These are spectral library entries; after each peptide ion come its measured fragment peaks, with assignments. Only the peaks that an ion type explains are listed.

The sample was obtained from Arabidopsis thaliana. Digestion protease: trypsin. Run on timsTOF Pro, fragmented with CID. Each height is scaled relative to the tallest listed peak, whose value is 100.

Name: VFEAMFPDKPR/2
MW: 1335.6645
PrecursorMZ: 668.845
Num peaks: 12
376.193 73 b3
400.271 25 y3
447.223 37 b4
545.779 11 y9++
612.339 46 y5
619.306 41 y10++
725.334 52 b6
759.432 65 y6
873.449 20 y7-NH3
890.471 80 y7
961.503 100 y8
1072.539 24 y9-H2O
Confidence in the match: confident, 99%

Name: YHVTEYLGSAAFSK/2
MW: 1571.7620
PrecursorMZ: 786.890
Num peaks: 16
301.135 19 b2
400.205 13 b3
452.258 3 y4
501.259 3 b4
630.298 5 b5
667.357 6 y7
793.372 4 b6
906.446 3 b7
943.504 7 y9
1072.552 4 y10
1103.540 3 b10-H2O
1173.599 10 y11
1272.668 2 y12
1273.667 3 y12 iso1
1409.727 10 y13
1572.795 100 precursor
Confidence in the match: confident, 99%

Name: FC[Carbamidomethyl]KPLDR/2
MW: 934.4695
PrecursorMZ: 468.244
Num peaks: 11
308.112 18 b2
314.694 2 y5++
326.176 2 int(PLD)
386.212 2 y3-NH3
482.284 5 y4-H2O
500.292 100 y4
610.378 2 y5-H2O
611.367 6 y5-NH3
628.388 52 y5
788.421 40 y6
935.493 23 precursor
Confidence in the match: probable, 90%

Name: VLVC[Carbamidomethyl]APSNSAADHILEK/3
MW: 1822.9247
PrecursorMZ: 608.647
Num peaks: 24
213.165 4 b2
258.150 3 y2-H2O
377.710 4 y6++
389.241 3 y3
472.263 4 b4
483.255 5 y9-H2O++
540.288 4 y10-H2O++
575.632 5 y16+++
584.297 6 y11-NH3++
592.810 3 y11++
632.823 3 y12-NH3++
641.328 28 y12++
667.853 7 y13-H2O++
727.387 3 b7
737.402 4 y6-NH3
797.406 4 y15-H2O++
825.455 11 y7
878.471 3 y8-H2O
983.528 13 y9
1281.673 100 y12
1352.705 37 y13
1494.721 14 y14-H2O
1512.737 35 y14
1611.795 29 y15
Confidence in the match: confident, 99%

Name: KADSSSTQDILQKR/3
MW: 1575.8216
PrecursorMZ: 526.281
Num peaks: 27
286.194 7 y2-NH3
339.156 15 b7++
386.740 14 y6++
431.276 57 y3
441.758 15 y7-H2O++
450.767 14 y7++
472.211 9 b5-NH3
520.605 14 precursor-NH3+++
544.365 85 y4
558.260 14 b6-H2O
576.273 37 b6
588.327 11 y10++
631.848 9 y11++
632.347 14 y11++ iso1
657.451 27 y5
659.306 23 b7-H2O
677.314 11 b7
680.362 14 y12-H2O++
680.842 14 y12-NH3++
689.364 11 y12++
754.480 29 y6-H2O
755.451 9 y6-NH3
772.480 100 y6
900.543 16 y7
920.408 31 b9
1016.468 11 b10-NH3
1448.761 75 y13
Confidence in the match: confident, 99%